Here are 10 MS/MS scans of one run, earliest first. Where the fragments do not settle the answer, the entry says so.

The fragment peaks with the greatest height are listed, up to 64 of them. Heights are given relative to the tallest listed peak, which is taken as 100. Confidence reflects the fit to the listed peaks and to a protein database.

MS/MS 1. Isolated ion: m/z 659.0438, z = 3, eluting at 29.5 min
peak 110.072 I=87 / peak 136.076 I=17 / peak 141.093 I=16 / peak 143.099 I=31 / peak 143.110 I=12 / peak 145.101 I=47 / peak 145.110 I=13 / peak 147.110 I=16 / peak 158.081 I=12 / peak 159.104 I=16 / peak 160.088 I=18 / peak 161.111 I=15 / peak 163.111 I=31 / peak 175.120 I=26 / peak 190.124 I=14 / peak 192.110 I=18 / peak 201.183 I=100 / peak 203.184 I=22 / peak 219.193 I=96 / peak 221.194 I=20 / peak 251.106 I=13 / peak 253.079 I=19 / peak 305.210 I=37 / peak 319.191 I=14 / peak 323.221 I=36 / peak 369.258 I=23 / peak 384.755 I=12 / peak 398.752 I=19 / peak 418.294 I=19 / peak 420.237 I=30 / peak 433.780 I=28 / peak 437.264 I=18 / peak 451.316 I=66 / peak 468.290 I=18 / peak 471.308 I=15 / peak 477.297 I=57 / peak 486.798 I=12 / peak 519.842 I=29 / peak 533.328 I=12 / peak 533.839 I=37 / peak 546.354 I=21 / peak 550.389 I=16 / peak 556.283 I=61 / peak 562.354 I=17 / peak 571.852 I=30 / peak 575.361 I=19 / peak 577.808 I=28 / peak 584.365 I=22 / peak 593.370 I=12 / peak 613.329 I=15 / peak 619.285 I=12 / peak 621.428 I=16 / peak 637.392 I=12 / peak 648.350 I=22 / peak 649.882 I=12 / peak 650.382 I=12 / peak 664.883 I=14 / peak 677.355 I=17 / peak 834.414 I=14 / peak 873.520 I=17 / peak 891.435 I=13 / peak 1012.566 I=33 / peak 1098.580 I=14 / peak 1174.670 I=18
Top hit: [iTRAQ8plex]-LQLHAGDDAQAVK[iTRAQ8plex] with an M+1 precursor
Confidence: very high, 99%
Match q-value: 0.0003 | Protein match: Putative ADP-ribose pyrophosphatase, mitochondrial (C7M84_015852, A0A423U9J0) | Protein's organism: Penaeus vannamei | Order not fixed by the main ion series: L3-H4, A5-D8
Identified fragments:
imm. H	110.072
whole tag	305.210
b4 2+	398.752
b1	418.294
y1	451.316
b2	546.354
y2	550.389
b8 2+	577.808
b9 2+	613.329
y3	621.428
b10 2+	677.355

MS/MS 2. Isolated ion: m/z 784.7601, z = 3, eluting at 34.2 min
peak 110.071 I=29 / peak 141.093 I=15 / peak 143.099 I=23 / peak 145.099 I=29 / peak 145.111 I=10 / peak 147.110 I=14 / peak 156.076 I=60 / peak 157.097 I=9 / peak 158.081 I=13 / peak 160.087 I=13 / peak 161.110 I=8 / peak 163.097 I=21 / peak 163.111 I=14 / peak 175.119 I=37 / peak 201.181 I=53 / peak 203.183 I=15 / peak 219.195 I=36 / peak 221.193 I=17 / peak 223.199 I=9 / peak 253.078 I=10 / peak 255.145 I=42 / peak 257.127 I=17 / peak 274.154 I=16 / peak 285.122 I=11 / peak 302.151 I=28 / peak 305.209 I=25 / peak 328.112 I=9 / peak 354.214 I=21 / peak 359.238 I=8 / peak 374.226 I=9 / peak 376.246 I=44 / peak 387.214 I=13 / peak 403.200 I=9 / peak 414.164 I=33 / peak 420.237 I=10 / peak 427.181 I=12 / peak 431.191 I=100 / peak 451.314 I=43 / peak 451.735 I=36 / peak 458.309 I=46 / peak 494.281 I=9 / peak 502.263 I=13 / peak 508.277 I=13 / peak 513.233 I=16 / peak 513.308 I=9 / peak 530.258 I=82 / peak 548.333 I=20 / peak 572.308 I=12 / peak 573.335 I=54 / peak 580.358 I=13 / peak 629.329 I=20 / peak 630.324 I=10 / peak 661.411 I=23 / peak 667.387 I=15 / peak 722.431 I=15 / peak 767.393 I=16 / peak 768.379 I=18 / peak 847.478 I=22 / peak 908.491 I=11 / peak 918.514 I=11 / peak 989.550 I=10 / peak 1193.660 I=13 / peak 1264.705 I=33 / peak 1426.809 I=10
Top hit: [iTRAQ8plex]-AHIM[Oxidation]EIQLN[Deamidated]GGTVSEK[iTRAQ8plex]
Confidence: high, 85%
Protein match: Ribosomal protein L3 (C7M84_022333, A0A3R7PW55) | Protein's organism: Penaeus vannamei | Order not fixed by the main ion series: I3-M4, L8-V13
Identified fragments:
imm. H	110.071
whole tag	305.209
b1	376.246
b4 2+	387.214
y1	451.314
b5 2+	451.735
b6 2+	508.277
b2	513.308
b7 2+	572.308
y2	580.358
y3	667.387

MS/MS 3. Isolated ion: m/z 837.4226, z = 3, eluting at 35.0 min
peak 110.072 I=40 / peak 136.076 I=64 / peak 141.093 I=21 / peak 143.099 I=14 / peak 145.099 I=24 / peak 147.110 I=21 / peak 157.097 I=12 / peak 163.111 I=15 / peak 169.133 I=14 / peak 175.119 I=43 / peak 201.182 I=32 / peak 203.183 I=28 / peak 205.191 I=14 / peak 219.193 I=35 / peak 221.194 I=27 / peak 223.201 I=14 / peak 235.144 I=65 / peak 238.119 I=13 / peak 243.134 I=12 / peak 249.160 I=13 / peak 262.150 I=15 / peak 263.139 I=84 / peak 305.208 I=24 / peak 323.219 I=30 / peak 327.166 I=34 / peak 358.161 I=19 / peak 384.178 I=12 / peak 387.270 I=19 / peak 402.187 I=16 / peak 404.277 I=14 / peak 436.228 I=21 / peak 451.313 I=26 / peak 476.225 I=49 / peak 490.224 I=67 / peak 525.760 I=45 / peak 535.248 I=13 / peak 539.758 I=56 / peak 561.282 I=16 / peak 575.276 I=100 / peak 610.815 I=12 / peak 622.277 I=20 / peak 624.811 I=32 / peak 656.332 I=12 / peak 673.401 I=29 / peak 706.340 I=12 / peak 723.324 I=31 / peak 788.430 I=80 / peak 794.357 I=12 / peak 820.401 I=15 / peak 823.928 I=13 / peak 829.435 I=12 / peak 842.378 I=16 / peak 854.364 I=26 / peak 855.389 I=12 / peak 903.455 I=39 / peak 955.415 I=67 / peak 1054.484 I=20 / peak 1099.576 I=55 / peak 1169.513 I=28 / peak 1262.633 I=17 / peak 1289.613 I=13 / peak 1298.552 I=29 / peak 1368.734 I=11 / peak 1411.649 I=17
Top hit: [iTRAQ8plex]-YDSGDHVAVYPVN[Deamidated]DTALVNR
Confidence: very high, 98%
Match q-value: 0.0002 | Order not fixed by the main ion series: Y1-D5, P11-V12, T15-N19
Identified fragments:
imm. H	110.072
imm. Y	136.076
y1	175.119
b6 2+	490.224
b7 2+	539.758
b8 2+	575.276
b9 2+	624.811
y6	673.401
b10 2+	706.340
y7	788.430
b5	842.378
y8	903.455
y10	1099.576
y11	1262.633

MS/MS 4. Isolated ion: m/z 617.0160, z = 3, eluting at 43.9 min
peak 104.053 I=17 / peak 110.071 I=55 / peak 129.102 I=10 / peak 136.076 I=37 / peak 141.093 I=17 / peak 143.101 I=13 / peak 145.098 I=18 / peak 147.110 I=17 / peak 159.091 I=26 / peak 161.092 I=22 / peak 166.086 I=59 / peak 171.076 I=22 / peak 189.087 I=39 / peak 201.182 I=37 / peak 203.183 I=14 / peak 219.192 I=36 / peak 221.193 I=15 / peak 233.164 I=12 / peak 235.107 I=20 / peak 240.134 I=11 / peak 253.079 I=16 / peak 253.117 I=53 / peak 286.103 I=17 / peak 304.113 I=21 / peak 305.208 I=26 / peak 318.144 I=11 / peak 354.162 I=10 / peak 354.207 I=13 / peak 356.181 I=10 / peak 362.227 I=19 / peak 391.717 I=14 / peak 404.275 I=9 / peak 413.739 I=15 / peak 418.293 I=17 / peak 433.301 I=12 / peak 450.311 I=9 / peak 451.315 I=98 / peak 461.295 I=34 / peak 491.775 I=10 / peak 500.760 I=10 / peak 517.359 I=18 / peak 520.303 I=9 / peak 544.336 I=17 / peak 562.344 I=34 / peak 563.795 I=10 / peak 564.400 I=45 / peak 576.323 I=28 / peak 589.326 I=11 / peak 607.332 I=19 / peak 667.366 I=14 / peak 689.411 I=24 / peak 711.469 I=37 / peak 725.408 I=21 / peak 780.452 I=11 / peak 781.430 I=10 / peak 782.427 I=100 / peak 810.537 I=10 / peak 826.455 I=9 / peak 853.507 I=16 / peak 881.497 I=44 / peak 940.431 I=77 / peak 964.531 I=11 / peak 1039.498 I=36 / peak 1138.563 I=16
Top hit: [iTRAQ8plex]-SQSMSDVVFLK[iTRAQ8plex]
Confidence: very high, 99%
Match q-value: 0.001 | Order not fixed by the main ion series: S1-Q2, M4-D6
Identified fragments:
imm. M	104.053
y1	451.315
b2	520.303
y2	564.400
b3-H2O	589.326
b3	607.332
y3	711.469
y4	810.537
b6	940.431
b7	1039.498
b8	1138.563

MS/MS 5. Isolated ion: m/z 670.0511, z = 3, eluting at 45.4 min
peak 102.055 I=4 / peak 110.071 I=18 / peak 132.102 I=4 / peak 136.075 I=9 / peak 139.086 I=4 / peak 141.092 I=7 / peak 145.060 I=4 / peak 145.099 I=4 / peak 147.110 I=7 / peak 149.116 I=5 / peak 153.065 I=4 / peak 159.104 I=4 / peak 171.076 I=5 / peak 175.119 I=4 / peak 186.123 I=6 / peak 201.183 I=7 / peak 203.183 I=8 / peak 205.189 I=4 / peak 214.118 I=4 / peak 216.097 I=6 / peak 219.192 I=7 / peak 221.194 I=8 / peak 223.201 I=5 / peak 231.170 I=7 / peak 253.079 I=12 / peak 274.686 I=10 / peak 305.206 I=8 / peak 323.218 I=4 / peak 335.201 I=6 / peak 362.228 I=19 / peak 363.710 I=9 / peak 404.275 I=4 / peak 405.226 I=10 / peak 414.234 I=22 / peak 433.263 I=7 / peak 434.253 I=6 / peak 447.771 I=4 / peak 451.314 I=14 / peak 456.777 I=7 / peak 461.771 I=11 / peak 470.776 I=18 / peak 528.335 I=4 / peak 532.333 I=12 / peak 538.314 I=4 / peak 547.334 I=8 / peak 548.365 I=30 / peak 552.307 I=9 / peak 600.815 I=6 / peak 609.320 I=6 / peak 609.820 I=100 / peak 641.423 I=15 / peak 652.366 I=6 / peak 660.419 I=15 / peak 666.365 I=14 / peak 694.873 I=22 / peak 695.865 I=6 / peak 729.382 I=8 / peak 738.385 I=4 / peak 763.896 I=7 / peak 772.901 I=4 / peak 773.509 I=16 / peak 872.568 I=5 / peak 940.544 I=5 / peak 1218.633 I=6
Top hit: [iTRAQ8plex]-EILLVAEDSGEPK[iTRAQ8plex]
Confidence: very high, 99%
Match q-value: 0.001 | Protein match: Putative cadherin-23-like (C7M84_004532, A0A3R7QF57) | Protein's organism: Penaeus vannamei | Order not fixed by the main ion series: A6-E11
Identified fragments:
imm. E	102.055
y2 2+	274.686
b1	434.253
y1	451.314
b2	547.334
y2	548.365
y9-H2O 2+	609.320
b3	660.419
b4	773.509
b5	872.568

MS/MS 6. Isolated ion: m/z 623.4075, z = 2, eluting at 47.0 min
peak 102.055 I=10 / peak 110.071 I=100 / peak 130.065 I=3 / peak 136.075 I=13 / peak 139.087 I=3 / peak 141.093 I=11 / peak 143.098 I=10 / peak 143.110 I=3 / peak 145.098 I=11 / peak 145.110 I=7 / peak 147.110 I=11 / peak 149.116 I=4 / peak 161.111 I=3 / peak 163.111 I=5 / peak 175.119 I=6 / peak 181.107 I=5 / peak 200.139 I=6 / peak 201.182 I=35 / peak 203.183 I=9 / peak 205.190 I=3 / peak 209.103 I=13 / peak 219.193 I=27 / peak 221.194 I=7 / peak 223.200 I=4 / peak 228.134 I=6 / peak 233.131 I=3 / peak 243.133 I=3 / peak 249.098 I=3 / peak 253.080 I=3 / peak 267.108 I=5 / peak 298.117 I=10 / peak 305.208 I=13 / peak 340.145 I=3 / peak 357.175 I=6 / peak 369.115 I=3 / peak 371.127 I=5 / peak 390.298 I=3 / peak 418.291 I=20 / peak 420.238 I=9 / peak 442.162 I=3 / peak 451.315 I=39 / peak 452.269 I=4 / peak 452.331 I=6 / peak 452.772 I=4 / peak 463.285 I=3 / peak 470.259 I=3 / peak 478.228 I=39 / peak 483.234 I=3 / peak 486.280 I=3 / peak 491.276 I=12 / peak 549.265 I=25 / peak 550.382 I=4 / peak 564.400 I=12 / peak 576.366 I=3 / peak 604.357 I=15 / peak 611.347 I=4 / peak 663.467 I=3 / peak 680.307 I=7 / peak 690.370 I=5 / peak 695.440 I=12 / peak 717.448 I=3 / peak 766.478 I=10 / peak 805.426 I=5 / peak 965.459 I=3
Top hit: NIELILVK[iTRAQ8plex]
Confidence: moderate, 70%
Identified fragments:
imm. E	102.055
a2	200.139
b2	228.134
b3-NH3	340.145
b3	357.175
y1	451.315
b4	470.259
y2	550.382
y3	663.467

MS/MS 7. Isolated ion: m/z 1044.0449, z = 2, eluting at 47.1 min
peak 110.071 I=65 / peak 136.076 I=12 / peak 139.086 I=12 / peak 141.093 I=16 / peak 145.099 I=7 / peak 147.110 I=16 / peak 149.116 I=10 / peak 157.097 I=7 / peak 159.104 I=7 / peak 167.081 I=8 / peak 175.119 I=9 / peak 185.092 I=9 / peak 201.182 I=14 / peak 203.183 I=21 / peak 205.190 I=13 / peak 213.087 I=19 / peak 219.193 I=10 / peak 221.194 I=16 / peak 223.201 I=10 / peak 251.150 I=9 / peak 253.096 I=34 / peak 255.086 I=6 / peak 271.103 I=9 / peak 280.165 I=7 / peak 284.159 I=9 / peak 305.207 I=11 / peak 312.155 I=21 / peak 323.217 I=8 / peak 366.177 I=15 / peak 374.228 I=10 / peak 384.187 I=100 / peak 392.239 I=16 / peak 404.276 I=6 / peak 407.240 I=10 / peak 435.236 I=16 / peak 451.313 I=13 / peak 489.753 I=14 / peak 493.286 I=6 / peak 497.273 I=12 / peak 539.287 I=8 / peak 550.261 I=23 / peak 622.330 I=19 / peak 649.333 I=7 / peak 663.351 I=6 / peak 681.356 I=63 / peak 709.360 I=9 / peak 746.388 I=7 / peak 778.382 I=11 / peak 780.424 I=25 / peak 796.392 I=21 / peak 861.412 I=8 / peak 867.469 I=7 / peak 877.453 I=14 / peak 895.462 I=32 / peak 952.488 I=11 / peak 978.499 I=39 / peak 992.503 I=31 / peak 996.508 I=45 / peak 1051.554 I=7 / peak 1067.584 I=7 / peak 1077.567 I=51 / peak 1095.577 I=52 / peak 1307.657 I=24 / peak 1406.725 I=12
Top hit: [iTRAQ8plex]-STESSVTVPDVPSIHDL
Confidence: very high, 99%
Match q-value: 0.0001 | Order not fixed by the main ion series: P9-D10, P12-S13, H15-D16
Identified fragments:
imm. H	110.071
int. PS-CO	157.097
int. PS-H2O	167.081
int. PS	185.092
int. PD	213.087
int. IH	251.150
int. VPS	284.159
int. VPD	312.155
y3-H2O	366.177
y3	384.187
b1	392.239
int. PSIH	435.236
b2	493.286
y4	497.273
int. PSIHD	550.261
b3	622.330
y6-H2O	663.351
y6	681.356
b4	709.360
b5-H2O	778.382
y7	780.424
b5	796.392
a6	867.469
b6-H2O	877.453
b6	895.462
b16 2+	978.499
y9	992.503
b7	996.508
a8	1067.584
b8-H2O	1077.567
b8	1095.577
b10	1307.657
b11	1406.725

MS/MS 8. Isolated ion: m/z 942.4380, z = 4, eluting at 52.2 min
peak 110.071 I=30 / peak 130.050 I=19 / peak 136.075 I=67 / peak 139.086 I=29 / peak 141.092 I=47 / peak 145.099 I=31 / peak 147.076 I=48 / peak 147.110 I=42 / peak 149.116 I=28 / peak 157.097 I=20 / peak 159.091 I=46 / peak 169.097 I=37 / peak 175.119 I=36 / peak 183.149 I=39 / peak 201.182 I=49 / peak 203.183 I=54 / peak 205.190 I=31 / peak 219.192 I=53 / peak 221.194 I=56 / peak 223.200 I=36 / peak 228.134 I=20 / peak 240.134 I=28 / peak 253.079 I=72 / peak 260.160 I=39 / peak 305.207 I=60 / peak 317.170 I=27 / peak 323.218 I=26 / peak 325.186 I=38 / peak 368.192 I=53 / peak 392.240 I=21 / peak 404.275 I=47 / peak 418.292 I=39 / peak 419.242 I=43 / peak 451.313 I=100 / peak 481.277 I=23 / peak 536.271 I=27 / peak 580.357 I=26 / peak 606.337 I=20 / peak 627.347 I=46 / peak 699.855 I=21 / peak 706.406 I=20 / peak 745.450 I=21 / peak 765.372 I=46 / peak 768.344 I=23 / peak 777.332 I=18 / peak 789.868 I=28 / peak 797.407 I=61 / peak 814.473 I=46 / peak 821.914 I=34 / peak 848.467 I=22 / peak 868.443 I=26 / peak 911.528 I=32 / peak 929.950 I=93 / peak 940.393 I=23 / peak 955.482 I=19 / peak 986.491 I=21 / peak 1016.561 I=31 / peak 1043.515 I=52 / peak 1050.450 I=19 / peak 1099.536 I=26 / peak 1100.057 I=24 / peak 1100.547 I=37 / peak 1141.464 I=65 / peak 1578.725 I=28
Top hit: [iTRAQ8plex]-STC[Carbamidomethyl]N[Deamidated]GDSGGPLNLNGM[Oxidation]TYGITSFGSSAGC[Carbamidomethyl]EK[iTRAQ8plex] with an M+2 precursor
Confidence: high, 90%
Order not fixed by the main ion series: T2-N4, G5-D6, S7-G9, P10-L13, N14-F23, G24-S25, G28-C29
Identified fragments:
imm. Y	136.075
int. PLN	325.186
b1	392.240
y1	451.313
y2	580.357
y12-H2O 2+	765.372
b4	768.344
y4	797.407
y5	868.443
b6	940.393
y6	955.482
y8	1099.536
y8 iso1	1100.547
b9	1141.464
b13	1578.725

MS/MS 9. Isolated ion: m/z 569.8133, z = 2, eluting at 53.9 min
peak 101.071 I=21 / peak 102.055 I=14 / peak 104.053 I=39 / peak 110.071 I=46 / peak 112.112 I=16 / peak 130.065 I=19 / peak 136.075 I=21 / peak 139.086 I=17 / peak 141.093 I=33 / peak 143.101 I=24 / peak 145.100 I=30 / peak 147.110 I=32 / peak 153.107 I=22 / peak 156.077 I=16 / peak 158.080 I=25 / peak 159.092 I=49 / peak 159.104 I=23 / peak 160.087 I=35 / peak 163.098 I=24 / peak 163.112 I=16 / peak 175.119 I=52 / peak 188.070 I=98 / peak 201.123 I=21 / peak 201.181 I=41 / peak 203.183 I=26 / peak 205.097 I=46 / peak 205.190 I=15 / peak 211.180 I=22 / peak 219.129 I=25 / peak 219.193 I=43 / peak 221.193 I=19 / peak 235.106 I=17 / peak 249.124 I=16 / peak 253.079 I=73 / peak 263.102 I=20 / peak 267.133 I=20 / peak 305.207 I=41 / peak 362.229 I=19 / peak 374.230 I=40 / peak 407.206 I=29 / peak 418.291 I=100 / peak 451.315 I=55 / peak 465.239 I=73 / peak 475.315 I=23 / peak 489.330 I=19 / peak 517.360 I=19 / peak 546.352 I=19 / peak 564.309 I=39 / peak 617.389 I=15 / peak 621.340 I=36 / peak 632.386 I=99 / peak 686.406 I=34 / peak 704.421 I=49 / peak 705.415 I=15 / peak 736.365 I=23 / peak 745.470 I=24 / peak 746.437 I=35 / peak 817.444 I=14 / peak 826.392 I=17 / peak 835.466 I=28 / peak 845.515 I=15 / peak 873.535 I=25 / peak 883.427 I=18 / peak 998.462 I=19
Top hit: [iTRAQ8plex]-GLAGTMVW
Confidence: moderate, 80%
Identified fragments:
imm. M	104.053
imm. W	159.092
y1	205.097
b1	362.229
b2	475.315
b3	546.352
b5-H2O	686.406
b5	704.421
b6-H2O	817.444
b6	835.466

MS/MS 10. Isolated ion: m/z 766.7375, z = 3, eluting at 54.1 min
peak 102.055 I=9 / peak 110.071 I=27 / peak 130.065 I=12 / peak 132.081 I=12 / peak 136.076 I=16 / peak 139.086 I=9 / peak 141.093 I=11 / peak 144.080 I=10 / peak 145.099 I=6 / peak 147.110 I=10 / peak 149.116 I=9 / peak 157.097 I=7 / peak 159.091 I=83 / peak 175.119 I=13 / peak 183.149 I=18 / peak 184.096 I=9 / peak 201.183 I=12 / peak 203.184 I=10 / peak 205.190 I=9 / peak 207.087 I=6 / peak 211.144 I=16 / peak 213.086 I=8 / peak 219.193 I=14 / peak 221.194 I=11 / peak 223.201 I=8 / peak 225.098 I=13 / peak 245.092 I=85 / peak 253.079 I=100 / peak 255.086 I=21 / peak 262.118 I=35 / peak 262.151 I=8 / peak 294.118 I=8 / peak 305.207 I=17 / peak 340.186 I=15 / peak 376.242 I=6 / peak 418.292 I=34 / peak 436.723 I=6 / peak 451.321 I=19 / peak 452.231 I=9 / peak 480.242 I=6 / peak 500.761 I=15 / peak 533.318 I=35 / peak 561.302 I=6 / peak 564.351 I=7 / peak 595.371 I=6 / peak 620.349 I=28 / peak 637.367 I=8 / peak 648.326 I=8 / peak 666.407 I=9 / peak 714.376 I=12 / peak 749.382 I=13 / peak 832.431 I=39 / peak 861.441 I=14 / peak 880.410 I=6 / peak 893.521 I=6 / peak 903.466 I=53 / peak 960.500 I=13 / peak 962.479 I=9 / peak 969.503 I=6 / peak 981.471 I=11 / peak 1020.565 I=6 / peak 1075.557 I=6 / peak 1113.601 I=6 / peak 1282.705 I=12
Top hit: [iTRAQ8plex]-IDSPDAPLEGTIISHSVWG
Confidence: high, 90%
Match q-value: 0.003 | Order not fixed by the main ion series: P4-D5, P7-L8, E9-S16, W18-G19
Identified fragments:
imm. E	102.055
imm. H	110.071
imm. W	159.091
y2	262.118
int. PLE	340.186
b1	418.292
b2	533.318
b3	620.349
b5	832.431
b6	903.466
b16-H2O 2+	960.500
b16 2+	969.503
b8	1113.601

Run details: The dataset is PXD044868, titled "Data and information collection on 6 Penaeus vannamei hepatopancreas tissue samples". Derived from Penaeus vannamei. Proteins were cut into peptides with trypsin. Measurements were performed with Q Exactive HF as the instrument.